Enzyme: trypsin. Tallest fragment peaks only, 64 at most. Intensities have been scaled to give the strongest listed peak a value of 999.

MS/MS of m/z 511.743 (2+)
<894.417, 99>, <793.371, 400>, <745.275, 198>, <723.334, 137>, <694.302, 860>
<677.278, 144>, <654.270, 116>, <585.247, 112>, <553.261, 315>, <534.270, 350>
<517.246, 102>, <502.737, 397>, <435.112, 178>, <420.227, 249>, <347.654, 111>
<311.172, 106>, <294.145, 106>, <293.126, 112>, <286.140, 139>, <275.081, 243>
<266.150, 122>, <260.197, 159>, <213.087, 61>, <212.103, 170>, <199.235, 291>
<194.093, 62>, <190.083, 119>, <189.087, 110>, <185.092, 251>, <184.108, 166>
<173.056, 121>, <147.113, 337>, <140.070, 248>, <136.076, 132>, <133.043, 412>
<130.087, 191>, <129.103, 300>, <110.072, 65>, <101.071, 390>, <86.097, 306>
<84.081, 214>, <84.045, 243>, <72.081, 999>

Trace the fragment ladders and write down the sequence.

Precursor neutral mass is 1021.471 Da (m/z 511.743, charge state 2+).

y series, read from the C-terminus, starting from water plus a proton (19.018):
y1 147.113: +128.095 = K
y2 260.197: +113.084 = L/I
y3 420.227: +160.030 = C(+57.02)
y4 534.270: +114.043 = N
y5 694.302: +160.032 = C(+57.02)
y6 793.371: +99.069 = V
y7 894.417: +101.046 = T
What is left from the last y ion to MH+: 128.06 = Q

The assignment is QTVC(cam)NC(cam)LK, and calculation gives its mass as 1021.468 Da. The masses do not tell L from I, so that choice is not read from the ladders.

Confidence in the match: confident
Labelled peaks: 72.08 = immonium V; 84.05 = immonium Q-NH3; 84.08 = immonium K-NH3; 86.10 = immonium L/I; 101.07 = a1; 129.10 = y1-H2O; 130.09 = y1-NH3; 133.04 = immonium C(cam); 147.11 = y1; 212.10 = b2-H2O; 213.09 = b2-NH3; 260.20 = y2; 275.08 = internal-C(cam)N; 311.17 = b3-H2O; 347.65 = y5 2+; 420.23 = y3; 435.11 = internal-C(cam)NC(cam); 502.74 = precursor-H2O 2+; 517.25 = y4-NH3; 534.27 = y4; 585.25 = b5-H2O; 677.28 = y5-NH3; 694.30 = y5; 745.28 = b6-H2O; 793.37 = y6; 894.42 = y7